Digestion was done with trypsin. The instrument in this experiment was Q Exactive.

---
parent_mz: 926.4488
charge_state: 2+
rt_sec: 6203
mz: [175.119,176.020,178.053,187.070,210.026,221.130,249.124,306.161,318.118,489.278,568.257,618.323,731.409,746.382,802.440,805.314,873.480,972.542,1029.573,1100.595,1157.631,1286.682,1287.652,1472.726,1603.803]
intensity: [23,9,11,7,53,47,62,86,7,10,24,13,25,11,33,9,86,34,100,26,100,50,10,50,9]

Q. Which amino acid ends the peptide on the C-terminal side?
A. Arginine, written R.

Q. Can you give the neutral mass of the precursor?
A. 1850.883 Da, where the mass equals 2 times (m/z − 1.00728).

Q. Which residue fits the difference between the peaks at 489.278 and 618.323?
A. The gap equals 129.045 and corresponds to glutamate (E), which has a residue mass of 129.043.

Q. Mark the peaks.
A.
ion	m/z
y1+	175.119
internal GE	187.070
a2+	221.130
b2+	249.124
y5+	489.278
y6+	618.323
y7+	731.409
y8+	802.440
b8-H2O+	805.314
y9+	873.480
y10+	972.542
y11+	1029.573
y12+	1100.595
y13+	1157.631
y14+	1286.682
y16+	1472.726
y17+	1603.803

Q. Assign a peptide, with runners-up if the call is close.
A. TFMGEEGAGVAAIETAAAR
How sure: firm